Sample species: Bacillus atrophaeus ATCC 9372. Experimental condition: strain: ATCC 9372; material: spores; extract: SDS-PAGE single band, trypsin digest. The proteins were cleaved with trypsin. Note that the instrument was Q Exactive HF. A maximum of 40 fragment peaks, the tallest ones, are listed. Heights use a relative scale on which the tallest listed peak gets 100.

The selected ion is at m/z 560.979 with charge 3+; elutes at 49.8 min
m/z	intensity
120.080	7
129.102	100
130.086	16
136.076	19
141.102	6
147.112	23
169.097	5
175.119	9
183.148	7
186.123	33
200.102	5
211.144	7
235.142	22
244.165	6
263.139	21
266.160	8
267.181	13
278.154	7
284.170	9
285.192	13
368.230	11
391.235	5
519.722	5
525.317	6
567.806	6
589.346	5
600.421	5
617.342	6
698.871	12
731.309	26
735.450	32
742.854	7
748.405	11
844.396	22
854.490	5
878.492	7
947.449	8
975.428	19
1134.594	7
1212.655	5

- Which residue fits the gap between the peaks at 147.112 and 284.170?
  They sit 137.058 apart, and that matches histidine (H) (residue mass 137.059).

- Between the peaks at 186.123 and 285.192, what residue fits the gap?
  The spacing of 99.069 matches valine (V), whose residue mass is 99.068.

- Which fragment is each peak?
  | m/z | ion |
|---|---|
| 147.112 | y(1) |
| 284.170 | y(2) |
| 525.317 | y(4) |
| 735.450 | y(6) |
| 368.230 | y(6)^2 |
| 1134.594 | y(9) |
| 567.806 | y(9)^2 |
| 617.342 | y(10)^2 |
| 698.871 | y(11)^2 |
| 748.405 | y(12)^2 |
| 186.123 | b(2) |
| 285.192 | b(3) |
| 129.102 | y(1)-H2O |
| 130.086 | y(1)-NH3 |
| 266.160 | y(2)-H2O |
| 169.097 | b(2)-NH3 |
| 267.181 | b(3)-H2O |
| 183.148 | int. PL-CO |
| 211.144 | int. PL |
| 235.142 | int. VY-CO |
| 263.139 | int. VY |
| 589.346 | int. PLIQH |
| 120.080 | Imm-F |
| 136.076 | Imm-Y |

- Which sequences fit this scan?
  * GKVYVFDHPLIQHK (confidence 99%)
Probable co-eluting peptide: AWSRDDLMK/2 at m/z 561.27, with y(2) 278.154, y(3) 391.235, b(6) 731.309, b(7) 844.396, b(8) 975.428